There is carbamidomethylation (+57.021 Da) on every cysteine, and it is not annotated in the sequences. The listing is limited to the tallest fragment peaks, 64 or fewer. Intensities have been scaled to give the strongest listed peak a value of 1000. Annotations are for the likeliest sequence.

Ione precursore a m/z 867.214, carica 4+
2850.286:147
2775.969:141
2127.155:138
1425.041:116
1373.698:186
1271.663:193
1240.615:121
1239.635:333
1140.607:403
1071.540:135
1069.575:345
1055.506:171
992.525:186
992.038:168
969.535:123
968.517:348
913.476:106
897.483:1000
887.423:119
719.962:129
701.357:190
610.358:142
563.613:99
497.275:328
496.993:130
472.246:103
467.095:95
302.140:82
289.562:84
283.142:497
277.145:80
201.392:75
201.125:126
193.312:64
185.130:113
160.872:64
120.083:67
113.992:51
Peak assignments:
y7: 701.357
y9: 897.483
y10: 968.517
y11: 1069.575
y12: 1140.607
y13: 1271.663
b2: 185.130
b11: 1071.540
b13-H2O: 1239.635
b13-NH3: 1240.615
internal SI: 201.125
internal PGQ: 283.142
internal PSSSI: 472.246
internal PGQTL: 497.275
internal PGQTLL: 610.358
Proposed sequence: IAPSSSITAENVSILPGQTLLTMATAPVTGTTGHK isolated at M+1 (uncertain, 55%)
Measured neutral mass: 3464.827 Da (M+1 peak)

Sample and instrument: In terms of species, the sample is from Homo sapiens. The digestion used trypsin. Fragmented using HCD.